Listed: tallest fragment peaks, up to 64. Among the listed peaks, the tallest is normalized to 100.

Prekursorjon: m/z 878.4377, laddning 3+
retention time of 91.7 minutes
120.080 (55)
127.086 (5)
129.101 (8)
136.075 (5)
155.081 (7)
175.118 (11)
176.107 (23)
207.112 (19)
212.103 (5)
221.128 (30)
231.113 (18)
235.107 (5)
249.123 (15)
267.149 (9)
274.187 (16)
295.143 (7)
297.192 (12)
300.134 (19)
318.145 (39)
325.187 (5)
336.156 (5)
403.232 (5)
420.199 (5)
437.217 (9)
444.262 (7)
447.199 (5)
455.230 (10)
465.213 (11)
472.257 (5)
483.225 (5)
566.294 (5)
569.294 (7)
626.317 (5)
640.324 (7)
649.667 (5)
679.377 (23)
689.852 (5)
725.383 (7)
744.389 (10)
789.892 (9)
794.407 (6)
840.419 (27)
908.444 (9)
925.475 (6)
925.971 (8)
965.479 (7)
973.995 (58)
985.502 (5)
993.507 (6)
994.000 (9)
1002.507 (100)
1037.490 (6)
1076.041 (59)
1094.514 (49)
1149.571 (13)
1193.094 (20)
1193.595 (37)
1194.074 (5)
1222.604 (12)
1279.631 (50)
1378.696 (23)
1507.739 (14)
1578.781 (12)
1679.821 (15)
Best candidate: FTSFFGPGITAEVGKGENDLYEVR [firm, 99%]
Formula: C120H177N29O38
Monoisotopic mass: 2632.2809 Da
Mass error: +3.9 ppm
Intensity explained: 87%
Cleavages seen: 21 of 23
From protein: Thylakoid membrane protein slr0575 (KIW84_011567, A0A9D5BFD0)
Residues: 287-310
Species: Pisum sativum
Observed mass: 2632.291 Da
Order not shown by the fragments: F1-T2, G8-I9
Matched peaks: immonium F 120.08; internal GP-28 127.09; immonium Y 136.08; internal GP 155.08; y1 175.12; internal SF-28 207.11; internal GPG 212.10; a2 221.13; b2-18 231.11; internal SF 235.11; b2 249.12; internal FF-28 267.15; y2 274.19; internal FF 295.14; b3-18 318.15; internal GPGI 325.19; b3 336.16; y3 403.23; a4 455.23; b4-18 465.21; b4 483.23; y4 566.29; internal PGITAE 569.29; y11^2+ 640.32; y5 679.38; y12^2+ 689.85; y14^2+ 789.89; y6 794.41; y15^2+ 840.42; y7 908.44; y17^2+ 925.48; y17^2+ M+1 925.97; y18-17^2+ 965.48; y18^2+ 974.00; y19-18^2+ 993.51; y19-17^2+ 994.00; y19^2+ 1002.51; y8 1037.49; y20^2+ 1076.04; y9 1094.51; y21^2+ 1149.57; y22^2+ 1193.09; y22^2+ M+1 1193.60; y10 1222.60; y11 1279.63; y12 1378.70; y13 1507.74; y14 1578.78; y15 1679.82

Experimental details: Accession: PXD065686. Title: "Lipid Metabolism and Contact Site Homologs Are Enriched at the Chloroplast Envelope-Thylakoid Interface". Sample source (organism): Lathyrus oleraceus. Sample conditions: material: chloroplast membrane fraction; extract: sucrose gradient membrane fraction, in-gel tryptic digest. The enzyme used for digestion was trypsin. Acquisition was done on Orbitrap Eclipse.